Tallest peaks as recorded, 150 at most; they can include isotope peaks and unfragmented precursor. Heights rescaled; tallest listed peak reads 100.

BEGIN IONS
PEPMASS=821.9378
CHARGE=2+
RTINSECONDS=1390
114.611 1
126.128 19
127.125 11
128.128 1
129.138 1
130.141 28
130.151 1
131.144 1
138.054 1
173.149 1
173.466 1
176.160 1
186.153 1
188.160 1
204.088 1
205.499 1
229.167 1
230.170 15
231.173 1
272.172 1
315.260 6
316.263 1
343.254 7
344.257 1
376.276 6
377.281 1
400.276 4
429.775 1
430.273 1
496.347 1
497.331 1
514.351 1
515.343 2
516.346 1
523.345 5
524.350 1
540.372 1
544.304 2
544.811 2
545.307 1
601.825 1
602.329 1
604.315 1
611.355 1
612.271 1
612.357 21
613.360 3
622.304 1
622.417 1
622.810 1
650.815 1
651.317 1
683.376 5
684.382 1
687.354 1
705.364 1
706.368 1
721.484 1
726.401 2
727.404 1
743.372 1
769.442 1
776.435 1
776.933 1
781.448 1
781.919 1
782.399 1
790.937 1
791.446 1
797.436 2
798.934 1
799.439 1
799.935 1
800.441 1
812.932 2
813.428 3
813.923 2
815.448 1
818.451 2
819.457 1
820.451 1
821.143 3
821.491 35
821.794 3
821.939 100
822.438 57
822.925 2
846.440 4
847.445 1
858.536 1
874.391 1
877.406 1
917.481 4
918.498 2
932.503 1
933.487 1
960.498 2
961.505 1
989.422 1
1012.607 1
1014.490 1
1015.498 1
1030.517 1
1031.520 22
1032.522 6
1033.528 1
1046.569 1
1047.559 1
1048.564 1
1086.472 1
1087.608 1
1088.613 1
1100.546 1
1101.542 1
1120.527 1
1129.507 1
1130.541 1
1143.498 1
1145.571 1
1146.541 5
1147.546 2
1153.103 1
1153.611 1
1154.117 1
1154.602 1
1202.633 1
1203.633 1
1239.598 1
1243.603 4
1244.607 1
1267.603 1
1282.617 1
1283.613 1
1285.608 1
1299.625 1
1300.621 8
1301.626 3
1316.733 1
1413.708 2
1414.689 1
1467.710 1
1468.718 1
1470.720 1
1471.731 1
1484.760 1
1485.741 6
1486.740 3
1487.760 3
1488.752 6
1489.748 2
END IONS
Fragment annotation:
mz,ion
376.276,y1 +K(tmt)
523.345,y2 +F
683.376,y3 +C(cam)
846.440,y4 +Y
917.481,y5 +A
1031.520,y6 +N
1146.541,y7 +N(deam)
1243.603,y8 +P
622.304,y8++
1300.621,y9 +G
650.815,y9++
343.254,b1 +(tmt)-I
400.276,b2 +G
497.331,b3 +P
612.357,b4 +N(deam)
726.401,b5 +N
797.436,b6 +A
960.498,b7 +Y
1120.527,b8 +C(cam)
1267.603,b9 +F
1014.490,y6-NH3
315.260,a1
769.442,a6
932.503,a7
1239.598,a9
812.932,precursor-H2O++
813.428,precursor-NH3++
821.939,precursor++
230.170,cleaved tag
126.128,reporter
127.125,reporter
128.128,reporter
129.138,reporter
130.141,reporter
131.144,reporter
231.173,cleaved tag isotope
316.263,a1 isotope
344.257,b1 isotope
377.281,y1 isotope
524.350,y2 isotope
613.360,b4 isotope
622.810,y8++ isotope
651.317,y9++ isotope
684.382,y3 isotope
727.404,b5 isotope
813.923,precursor-NH3++ isotope
822.438,precursor++ isotope
847.445,y4 isotope
961.505,b7 isotope
1015.498,y6-NH3 isotope
1032.522,y6 isotope
1033.528,y6 2nd isotope
1147.546,y7 isotope
1244.607,y8 isotope
1301.626,y9 isotope
Top hit: (tmt)-IGPN(deam)NAYC(cam)FK(tmt)
Posterior probability: 99%
Close rivals: none close
PTMs: a TMT 6/10/11-plex tag on the N-terminus, deamidation on N4, carbamidomethylation on C8 and a TMT 6/10/11-plex tag on K10
Error: +1.2 ppm
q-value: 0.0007
Protein's organism: Chlamydomonas reinhardtii
Precursor neutral mass: 1641.861 Da
Order not fixed by the main ion series: none

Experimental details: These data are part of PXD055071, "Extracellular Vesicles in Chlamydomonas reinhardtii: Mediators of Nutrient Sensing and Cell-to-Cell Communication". Species sampled: Chlamydomonas reinhardtii. Sample conditions: material: extracellular vesicles from culture medium. Protein digestion was performed with trypsin. Measured on Orbitrap Fusion (HCD).